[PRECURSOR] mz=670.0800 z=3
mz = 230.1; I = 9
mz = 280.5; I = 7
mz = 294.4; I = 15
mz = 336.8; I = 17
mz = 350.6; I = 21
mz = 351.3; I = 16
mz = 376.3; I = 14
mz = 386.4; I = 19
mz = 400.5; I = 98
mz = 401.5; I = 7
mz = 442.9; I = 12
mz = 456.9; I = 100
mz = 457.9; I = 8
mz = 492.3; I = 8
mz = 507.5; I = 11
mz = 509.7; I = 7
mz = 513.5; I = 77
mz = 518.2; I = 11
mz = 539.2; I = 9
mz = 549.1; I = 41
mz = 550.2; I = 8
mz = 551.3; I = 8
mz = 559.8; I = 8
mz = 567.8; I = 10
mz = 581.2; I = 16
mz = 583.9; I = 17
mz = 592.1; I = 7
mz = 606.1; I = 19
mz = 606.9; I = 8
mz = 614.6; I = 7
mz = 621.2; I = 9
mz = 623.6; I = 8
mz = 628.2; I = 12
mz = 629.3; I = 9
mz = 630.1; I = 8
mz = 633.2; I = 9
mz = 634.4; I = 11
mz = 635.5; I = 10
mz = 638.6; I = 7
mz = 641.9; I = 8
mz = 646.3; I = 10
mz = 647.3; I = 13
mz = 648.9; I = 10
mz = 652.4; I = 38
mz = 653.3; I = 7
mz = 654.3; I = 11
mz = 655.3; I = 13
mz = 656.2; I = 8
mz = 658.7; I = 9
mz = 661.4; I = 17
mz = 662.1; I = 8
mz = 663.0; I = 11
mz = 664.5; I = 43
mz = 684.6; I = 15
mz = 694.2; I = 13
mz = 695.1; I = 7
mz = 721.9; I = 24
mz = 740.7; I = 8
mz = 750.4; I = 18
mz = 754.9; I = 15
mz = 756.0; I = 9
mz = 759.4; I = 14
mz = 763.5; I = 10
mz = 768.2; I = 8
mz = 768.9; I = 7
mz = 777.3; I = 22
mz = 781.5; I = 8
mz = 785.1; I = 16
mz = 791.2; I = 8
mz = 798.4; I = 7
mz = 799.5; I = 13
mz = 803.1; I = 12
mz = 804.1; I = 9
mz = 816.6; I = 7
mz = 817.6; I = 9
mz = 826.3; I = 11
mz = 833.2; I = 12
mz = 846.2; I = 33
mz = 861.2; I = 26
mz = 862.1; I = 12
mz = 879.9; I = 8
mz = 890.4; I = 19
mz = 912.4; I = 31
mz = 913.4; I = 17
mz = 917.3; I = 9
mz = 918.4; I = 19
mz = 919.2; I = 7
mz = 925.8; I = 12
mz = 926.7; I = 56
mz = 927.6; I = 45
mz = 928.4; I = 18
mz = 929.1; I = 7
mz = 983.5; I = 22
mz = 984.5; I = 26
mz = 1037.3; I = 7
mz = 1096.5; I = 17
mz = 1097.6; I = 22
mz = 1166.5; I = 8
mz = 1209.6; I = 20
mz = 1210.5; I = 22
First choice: [TMT6plex]-K[TMT6plex]LVILANNC[Nethylmaleimide]PALR - 0.99
Molecular formula: C85[13C]8H160N22[15N]2O22S
Calculated monoisotopic mass: 2007.2069 Da
Bond coverage: 8 of 12
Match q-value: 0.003
From protein: Large ribosomal subunit protein eL30 (Rpl30, P62889)
Protein positions: 44-56
Cleavage: one end was not made by the enzyme
Residues the ladder does not order: L2-V3, C9-A11, L12-R13
Peaks accounted for: 798.4 y6; 912.4 y7; 983.5 y8; 492.3 y8^2+; 1096.5 y9; 1209.6 y10; 294.4 b1^2+; 799.5 b3; 400.5 b3^2+; 513.5 b5^2+; 606.1 b7^2+; 663.0 b8^2+; 861.2 b11^2+; 816.6 b10-18^2+; 456.9 y7^2+ or b4^2+; 549.1 b6^2+ or y9^2+; 913.4 y7 13C

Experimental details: Sampled organism(s): Mus musculus. Digested with trypsin. Instrument: LTQ Orbitrap Velos, CID. Low-resolution MS/MS; allow 0.5 m/z on fragment masses.